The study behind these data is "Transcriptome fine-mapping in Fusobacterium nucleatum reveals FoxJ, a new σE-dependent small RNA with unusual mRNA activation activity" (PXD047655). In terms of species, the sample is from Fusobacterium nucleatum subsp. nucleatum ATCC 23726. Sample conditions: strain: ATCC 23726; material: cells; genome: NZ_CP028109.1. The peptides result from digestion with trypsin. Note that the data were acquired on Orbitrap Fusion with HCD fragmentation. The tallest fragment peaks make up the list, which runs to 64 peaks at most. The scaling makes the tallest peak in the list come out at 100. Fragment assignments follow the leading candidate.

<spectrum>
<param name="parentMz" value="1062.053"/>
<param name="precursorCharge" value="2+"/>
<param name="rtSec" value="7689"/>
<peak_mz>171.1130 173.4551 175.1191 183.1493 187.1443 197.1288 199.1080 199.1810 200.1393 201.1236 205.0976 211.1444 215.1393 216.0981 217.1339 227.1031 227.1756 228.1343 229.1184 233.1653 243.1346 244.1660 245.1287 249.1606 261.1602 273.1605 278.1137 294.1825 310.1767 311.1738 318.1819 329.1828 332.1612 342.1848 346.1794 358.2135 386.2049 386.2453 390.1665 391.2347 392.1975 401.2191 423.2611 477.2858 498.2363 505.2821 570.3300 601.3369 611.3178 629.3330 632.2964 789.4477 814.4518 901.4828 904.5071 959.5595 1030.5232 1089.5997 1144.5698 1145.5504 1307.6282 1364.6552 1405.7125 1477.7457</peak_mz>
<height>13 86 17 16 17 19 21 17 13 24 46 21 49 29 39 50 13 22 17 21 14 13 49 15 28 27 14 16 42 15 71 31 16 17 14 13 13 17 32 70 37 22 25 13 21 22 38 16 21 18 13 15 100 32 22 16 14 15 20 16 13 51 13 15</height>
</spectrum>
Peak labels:
| m/z | ion |
|---|---|
| 310.1767 | y2 +YK |
| 423.2611 | y3 +L |
| 570.3300 | y4 +F |
| 814.4518 | y6 +PF |
| 901.4828 | y7 +S |
| 1030.5232 | y8 +E |
| 1144.5698 | y9 +N |
| 1307.6282 | y10 +Y |
| 1364.6552 | y11 +G |
| 1477.7457 | y12 +I |
| 205.0976 | b2 +FG |
| 318.1819 | b3 +I |
| 629.3330 | b6-NH3 |
| 311.1738 | int LTN-H2O |
| 329.1828 | int LTN |
| 332.1612 | int SPF |
| 386.2049 | int TNIG |
| 392.1975 | int PFF |
| 505.2821 | int PFFL |
Proposed sequence: FGILTNIGYNESPFFLYK
Estimated confidence: 90%
Modified residues: none; Elemental formula: C104H147N21O27; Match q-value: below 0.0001; Protein: Phospholipase, patatin family (HMPREF0397_1968, D5RFI3); Location: 492-509